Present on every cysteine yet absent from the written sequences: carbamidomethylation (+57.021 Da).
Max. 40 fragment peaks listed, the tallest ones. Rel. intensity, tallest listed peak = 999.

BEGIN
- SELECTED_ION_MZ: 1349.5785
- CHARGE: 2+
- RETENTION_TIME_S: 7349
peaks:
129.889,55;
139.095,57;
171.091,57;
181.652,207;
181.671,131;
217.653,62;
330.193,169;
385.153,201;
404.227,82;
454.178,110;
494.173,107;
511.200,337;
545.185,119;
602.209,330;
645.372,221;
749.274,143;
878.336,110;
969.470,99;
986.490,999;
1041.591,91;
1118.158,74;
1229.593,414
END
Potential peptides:
1. CIQ(-nh3)CGFEYDEALGWPEDGIAAGTR (40%)
Precursor neutral mass: 2697.142 Da
Peak annotations: 385.153 [b3], 404.227 [y4], 494.173 [int. CGFE], 545.185 [b4], 602.209 [b5], 645.372 [y7], 749.274 [b6], 969.470 [y10-NH3], 986.490 [y10], 1229.593 [y12]

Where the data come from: Source species: Mycobacterium tuberculosis H37Rv. The peptides result from digestion with trypsin. Analysis was carried out on Orbitrap Eclipse.